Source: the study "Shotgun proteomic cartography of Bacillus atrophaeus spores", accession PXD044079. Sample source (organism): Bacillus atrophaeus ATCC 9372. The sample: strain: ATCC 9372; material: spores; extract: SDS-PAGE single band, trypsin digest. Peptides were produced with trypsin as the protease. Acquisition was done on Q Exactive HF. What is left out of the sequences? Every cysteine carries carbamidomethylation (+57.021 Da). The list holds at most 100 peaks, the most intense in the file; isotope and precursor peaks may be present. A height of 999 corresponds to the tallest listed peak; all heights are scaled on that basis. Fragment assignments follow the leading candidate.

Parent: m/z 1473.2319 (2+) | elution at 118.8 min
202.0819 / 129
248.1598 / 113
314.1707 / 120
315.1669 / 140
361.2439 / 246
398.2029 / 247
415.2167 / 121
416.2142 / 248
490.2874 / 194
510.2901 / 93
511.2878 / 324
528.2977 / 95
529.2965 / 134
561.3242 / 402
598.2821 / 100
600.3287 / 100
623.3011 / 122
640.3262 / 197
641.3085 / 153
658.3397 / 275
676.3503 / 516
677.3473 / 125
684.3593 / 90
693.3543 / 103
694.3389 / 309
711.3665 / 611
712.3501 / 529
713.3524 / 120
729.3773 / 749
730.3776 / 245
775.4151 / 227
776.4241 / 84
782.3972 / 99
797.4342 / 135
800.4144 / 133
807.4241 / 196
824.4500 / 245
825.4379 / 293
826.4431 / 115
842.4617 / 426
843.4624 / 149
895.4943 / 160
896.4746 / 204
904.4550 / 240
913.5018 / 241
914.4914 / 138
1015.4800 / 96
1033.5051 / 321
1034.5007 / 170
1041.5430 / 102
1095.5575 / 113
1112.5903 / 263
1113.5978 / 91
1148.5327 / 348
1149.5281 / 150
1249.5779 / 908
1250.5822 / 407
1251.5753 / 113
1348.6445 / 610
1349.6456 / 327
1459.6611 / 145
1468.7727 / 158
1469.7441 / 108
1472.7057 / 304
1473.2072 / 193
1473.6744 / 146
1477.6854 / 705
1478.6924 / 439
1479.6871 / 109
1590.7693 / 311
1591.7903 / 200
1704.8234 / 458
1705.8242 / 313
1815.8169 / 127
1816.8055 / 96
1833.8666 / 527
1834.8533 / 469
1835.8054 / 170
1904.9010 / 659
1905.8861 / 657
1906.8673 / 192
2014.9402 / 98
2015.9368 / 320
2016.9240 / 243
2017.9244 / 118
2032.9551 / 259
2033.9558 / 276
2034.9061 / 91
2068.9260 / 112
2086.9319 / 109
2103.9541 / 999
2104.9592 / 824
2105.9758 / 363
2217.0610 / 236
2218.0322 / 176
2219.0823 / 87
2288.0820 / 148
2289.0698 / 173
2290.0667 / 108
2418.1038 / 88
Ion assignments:
- y2, 248.1598
- y3, 361.2439
- y4, 490.2874
- y5, 561.3242
- y6, 676.3503
- y7, 775.4151
- y8, 904.4550
- y9, 1033.5051
- y10, 1148.5327
- y11, 1249.5779
- y12, 1348.6445
- y13, 1477.6854
- y14, 1590.7693
- y15, 1704.8234
- y16, 1833.8666
- y17, 1904.9010
- y18, 2032.9551
- y20, 2217.0610
- y21, 2288.0820
- b2, 202.0819
- b3, 315.1669
- b4, 416.2142
- b5, 529.2965
- b6, 658.3397
- b7, 729.3773
- b8, 842.4617
- b9, 913.5018
- b10, 1041.5430
- b11, 1112.5903
- b14, 1468.7727
- y9-H2O, 1015.4800
- y13-H2O, 1459.6611
- y18-H2O, 2014.9402
- y18-NH3, 2015.9368
- b4-H2O, 398.2029
- b5-H2O, 511.2878
- b6-H2O, 640.3262
- b6-NH3, 641.3085
- b7-H2O, 711.3665
- b7-NH3, 712.3501
- b8-H2O, 824.4500
- b8-NH3, 825.4379
- b9-H2O, 895.4943
- b9-NH3, 896.4746
- b11-NH3, 1095.5575
- int(LEA), 314.1707
- int(TLEA), 415.2167
- y6 isotope, 677.3473
- b7-NH3 isotope, 713.3524
- b7 isotope, 730.3776
- y7 isotope, 776.4241
- b8-NH3 isotope, 826.4431
- b8 isotope, 843.4624
- y9 isotope, 1034.5007
- b11 isotope, 1113.5978
- y10 isotope, 1149.5281
- y11 isotope, 1250.5822
- y11 2nd isotope, 1251.5753
- y12 isotope, 1349.6456
- y13 isotope, 1478.6924
- y13 2nd isotope, 1479.6871
- y15 isotope, 1705.8242
- y18-NH3 isotope, 2016.9240
- y18-NH3 2nd isotope, 2017.9244
- y18 isotope, 2033.9558
- y21 isotope, 2289.0698
- y21 2nd isotope, 2290.0667
Possible sequences:
1) SNLTLEAIAQAENLEVTDEEVDAELTK (confidence 0.99)
Modified residues: none | Error: +3.1 ppm | Bonds covered: 24 of 26 | Organism: Bacillus atrophaeus | Order taken from the database: S1-N2, T26-K27